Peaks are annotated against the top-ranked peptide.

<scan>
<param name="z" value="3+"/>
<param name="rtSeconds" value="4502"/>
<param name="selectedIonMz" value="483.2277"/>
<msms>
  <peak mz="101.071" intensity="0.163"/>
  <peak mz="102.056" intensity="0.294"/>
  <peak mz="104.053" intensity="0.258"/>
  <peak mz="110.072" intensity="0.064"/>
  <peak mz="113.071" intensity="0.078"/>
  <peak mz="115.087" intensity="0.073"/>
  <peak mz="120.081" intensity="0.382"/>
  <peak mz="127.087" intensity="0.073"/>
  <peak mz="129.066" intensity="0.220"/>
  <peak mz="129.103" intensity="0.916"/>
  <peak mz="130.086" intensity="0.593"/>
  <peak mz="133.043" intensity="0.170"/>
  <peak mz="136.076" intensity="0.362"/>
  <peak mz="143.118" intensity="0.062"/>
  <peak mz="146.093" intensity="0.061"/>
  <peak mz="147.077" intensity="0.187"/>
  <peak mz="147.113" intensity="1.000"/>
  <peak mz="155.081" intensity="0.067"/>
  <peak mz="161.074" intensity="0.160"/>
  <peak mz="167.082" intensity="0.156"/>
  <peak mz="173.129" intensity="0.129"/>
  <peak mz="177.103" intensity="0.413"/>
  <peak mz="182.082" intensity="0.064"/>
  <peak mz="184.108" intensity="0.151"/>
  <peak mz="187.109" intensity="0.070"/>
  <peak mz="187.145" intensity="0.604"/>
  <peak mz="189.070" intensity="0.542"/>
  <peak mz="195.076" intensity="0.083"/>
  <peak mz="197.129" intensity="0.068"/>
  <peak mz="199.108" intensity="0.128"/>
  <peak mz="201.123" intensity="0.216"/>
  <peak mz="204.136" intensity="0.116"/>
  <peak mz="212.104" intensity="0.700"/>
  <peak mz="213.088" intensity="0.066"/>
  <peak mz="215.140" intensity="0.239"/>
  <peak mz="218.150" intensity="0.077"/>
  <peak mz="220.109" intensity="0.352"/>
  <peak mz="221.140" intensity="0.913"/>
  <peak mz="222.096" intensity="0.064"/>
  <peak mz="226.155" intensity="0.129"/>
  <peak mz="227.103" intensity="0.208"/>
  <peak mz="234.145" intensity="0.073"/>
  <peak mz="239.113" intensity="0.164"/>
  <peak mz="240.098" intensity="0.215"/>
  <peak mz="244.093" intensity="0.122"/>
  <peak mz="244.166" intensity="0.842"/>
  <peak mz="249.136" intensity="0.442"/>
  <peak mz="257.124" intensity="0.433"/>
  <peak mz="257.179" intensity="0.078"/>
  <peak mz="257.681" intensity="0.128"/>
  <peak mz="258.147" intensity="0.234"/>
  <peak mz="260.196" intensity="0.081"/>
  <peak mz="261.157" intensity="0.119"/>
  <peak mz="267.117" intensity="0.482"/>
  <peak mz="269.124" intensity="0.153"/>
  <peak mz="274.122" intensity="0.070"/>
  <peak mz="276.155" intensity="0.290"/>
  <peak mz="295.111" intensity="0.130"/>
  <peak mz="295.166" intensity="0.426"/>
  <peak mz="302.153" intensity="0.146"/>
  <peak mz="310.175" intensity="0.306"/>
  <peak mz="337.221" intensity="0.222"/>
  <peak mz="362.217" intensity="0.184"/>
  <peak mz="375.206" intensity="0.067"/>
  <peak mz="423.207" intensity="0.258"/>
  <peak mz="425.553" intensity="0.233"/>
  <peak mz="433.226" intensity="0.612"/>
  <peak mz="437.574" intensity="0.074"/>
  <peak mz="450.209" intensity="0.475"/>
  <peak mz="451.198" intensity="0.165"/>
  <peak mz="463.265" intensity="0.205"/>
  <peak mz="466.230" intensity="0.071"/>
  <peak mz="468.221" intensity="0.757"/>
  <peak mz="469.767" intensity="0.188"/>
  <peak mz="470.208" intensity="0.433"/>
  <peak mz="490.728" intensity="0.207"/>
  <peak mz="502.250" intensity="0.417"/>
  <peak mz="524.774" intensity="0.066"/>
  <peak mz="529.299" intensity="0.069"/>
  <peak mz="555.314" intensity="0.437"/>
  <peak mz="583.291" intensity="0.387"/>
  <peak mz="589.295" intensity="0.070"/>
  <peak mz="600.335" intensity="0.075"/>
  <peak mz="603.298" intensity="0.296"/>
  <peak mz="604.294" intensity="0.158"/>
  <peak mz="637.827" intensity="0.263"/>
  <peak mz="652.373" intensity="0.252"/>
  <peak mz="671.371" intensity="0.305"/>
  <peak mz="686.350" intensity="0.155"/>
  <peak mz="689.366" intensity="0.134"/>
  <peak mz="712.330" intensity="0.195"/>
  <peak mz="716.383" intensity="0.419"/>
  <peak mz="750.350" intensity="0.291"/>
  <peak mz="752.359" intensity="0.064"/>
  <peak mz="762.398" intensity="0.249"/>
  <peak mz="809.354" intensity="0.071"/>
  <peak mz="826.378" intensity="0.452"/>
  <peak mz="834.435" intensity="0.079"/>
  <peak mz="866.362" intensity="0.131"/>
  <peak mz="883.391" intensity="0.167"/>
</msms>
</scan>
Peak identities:
a1	101.071
immonium E	102.056
y1-H2O	129.103
y1-NH3	130.086
immonium C(cam)	133.043
immonium Y	136.076
y2-NH3++	147.077
y1	147.113
b2-H2O	239.113
b2-NH3	240.098
b2	257.124
int. NPG	269.124
y2	310.175
b4-H2O	450.209
b4-NH3	451.198
b4	468.221
y3	470.208
y8++	490.728
y4	583.291
b6-H2O	604.294
y5	712.330
y6-NH3	809.354
y6	826.378
y7-NH3	866.362
y7	883.391
What it could be:
1. QQPNPGNELC(+57.02)YK (0.99)
Modifications: carbamidomethylation on C10 | Elemental formula: C61H94N18O21S | Error: +3.5 ppm | Matched intensity: 34% | Bond coverage: 9 of 11 | Measured neutral mass: 1446.661 Da | Residues the ladder does not order: P3-N4

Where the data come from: The sample was sourced from Homo sapiens. The sample: material: colorectal tissue, microdissected cells (FFPE); clinical group: cancer. The peptides come from proteins digested with trypsin. For these spectra the fragmentation method was HCD.